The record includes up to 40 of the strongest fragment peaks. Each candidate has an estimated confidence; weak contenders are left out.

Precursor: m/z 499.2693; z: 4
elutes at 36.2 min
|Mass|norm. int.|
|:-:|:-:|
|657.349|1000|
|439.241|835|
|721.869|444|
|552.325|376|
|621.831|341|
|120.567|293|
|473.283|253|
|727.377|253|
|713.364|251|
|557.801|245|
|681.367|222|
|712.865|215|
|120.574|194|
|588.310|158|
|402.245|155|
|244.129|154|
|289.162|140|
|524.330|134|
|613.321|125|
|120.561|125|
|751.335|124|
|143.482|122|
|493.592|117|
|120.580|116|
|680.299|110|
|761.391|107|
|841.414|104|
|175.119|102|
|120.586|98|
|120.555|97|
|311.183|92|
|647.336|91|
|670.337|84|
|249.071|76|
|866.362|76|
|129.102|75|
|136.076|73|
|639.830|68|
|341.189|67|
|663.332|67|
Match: [Carbamidomethyl]-RPQIEAQQRELDALNR (moderate)
Measured neutral mass: 1993.048 Da
Interpreted peaks: y1 +R (175.119), y2 +N (289.162), y3 +L (402.245), y4 +A (473.283), y5 +D (588.310), y9 2+ (557.801), y10 2+ +Q (621.831), y11 2+ +A (657.349), y12 2+ +E (721.869), b2 +[Carbamidomethyl]-RP (311.183), b3 +Q (439.241), b4 +I (552.325), b5 +E (681.367), b5 2+ (341.189), b10 2+ (647.336), b12 2+ +LD (761.391), y10-NH3 2+ (613.321), y12-H2O 2+ (712.865), y12-NH3 2+ (713.364), a4 (524.330)

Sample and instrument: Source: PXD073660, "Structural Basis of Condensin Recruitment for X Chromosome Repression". Sample origin: Caenorhabditis elegans. Experimental condition: treatment: BS3 cross-linking; dose: 0.5 mM BS3; extract: in-gel trypsin digest of cross-linked bands. The sample was digested using trypsin. MS used: Orbitrap Ascend.